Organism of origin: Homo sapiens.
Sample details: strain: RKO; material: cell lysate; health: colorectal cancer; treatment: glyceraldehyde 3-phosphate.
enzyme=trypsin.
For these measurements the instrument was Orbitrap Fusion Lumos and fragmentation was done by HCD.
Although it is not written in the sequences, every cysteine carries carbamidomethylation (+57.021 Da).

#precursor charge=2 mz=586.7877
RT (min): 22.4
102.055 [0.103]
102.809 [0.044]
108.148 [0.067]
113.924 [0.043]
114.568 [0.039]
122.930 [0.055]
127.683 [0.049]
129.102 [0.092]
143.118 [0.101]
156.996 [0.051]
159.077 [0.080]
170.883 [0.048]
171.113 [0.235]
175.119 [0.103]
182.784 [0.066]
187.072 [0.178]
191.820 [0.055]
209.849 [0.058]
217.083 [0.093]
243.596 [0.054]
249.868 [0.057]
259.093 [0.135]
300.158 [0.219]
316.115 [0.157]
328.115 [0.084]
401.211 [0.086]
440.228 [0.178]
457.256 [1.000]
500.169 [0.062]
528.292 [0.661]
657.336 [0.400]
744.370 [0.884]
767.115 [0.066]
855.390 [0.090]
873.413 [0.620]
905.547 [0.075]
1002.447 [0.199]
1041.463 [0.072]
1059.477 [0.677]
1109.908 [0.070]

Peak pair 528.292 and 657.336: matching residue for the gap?
Gap 129.044: glutamate (E), residue mass 129.043.

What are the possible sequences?
LGEESEAPGQR (0.99)

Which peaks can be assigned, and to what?
mz,ion
457.26,y_4
744.37,y_7
1059.48,y_10
528.29,y_5
873.41,y_8
657.34,y_6
171.11,b_2
300.16,b_3
1002.45,y_9
440.23,y_4-NH3
187.07,int(GE)
316.12,int(GEE)
259.09,int(EE)
102.06,imm. E
175.12,y_1
143.12,a_2
217.08,int(ES)
159.08,int(GE-CO)
1041.46,y_10-H2O

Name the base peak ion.
The peak at m/z 457.256 is assigned to y_4, which represents the last 4 residues (PGQR), charge 1+.

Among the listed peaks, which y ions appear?
y1, y4, y5, y6, y7, y8, y9 and y10.

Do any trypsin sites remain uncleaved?
No missed sites.